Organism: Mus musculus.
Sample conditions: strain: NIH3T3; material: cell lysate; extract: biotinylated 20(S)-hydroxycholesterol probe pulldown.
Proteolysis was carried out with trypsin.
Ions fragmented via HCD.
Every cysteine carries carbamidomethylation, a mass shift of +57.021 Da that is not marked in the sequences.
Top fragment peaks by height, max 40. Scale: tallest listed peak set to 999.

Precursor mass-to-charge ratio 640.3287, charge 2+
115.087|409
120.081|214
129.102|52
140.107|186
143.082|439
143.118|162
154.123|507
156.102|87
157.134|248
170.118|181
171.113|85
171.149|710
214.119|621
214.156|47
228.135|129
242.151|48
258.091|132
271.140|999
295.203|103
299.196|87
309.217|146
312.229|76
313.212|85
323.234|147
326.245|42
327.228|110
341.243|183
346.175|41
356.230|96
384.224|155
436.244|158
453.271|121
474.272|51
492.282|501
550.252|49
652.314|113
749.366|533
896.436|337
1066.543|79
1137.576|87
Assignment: (+43.01)-VAGIFPCPTFK
Match confidence: 90%
Mods: carbamylation on the N-terminus | Monoisotopic mass: 1278.6431 Da | Explained intensity: 60% | Backbone bonds with an ion: 7 of 10 | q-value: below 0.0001 | Organism: Mus musculus | Stretches of unproven order: P8-K11
Identified fragments: 492.28: y4, 652.31: y5, 749.37: y6, 896.44: y7, 1066.54: y9, 1137.58: y10, 143.08: b1, 214.12: b2, 271.14: b3, 384.22: b4, 129.10: y1-H2O, 474.27: y4-H2O, 115.09: a1, 356.23: a4, 143.12: internal-GI-CO, 171.11: internal-GI, 242.15: internal-AGI, 258.09: internal-PC, 346.18: internal-PTF, 120.08: F immonium